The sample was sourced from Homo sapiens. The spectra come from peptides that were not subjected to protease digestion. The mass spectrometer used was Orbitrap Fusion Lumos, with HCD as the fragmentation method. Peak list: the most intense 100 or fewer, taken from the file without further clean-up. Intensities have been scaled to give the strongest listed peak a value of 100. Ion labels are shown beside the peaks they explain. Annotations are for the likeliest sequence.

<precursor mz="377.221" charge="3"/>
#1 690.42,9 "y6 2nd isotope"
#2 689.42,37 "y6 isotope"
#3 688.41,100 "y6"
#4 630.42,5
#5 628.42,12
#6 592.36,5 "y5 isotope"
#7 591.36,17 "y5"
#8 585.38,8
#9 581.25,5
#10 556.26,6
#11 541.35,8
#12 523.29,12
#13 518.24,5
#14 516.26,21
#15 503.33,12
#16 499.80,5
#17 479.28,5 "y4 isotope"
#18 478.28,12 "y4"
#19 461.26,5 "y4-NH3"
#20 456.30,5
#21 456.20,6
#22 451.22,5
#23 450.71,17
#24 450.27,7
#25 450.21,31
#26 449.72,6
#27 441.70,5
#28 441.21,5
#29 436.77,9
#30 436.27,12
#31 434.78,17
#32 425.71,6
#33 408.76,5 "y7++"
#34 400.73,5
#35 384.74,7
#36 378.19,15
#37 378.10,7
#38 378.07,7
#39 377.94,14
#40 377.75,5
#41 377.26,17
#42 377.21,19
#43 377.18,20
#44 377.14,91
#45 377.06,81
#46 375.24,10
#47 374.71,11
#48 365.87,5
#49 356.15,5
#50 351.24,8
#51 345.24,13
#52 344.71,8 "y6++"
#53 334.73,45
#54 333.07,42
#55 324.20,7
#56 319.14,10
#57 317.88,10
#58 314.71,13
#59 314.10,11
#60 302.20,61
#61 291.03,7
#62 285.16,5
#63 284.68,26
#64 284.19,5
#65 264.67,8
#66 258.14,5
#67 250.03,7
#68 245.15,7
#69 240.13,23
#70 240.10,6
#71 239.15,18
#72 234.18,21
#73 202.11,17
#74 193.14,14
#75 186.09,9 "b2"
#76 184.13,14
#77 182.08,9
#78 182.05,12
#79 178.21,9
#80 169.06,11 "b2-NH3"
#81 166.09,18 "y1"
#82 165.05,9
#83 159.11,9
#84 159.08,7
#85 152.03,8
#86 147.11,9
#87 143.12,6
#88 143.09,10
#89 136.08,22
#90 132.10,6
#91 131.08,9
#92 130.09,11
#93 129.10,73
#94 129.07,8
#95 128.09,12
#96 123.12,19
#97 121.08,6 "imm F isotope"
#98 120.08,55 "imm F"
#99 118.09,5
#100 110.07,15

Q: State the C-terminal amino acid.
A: It is phenylalanine (F).

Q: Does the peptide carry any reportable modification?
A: Negative.

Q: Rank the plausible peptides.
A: GQQKPLRVGF
Confidence in the match: very strong
Alternative assignments: none found

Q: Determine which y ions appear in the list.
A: y1, y4, y5, y6 and y7.

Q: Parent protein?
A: Serine/threonine-protein kinase SIK1 (SIK1, P57059), residues 17 to 26.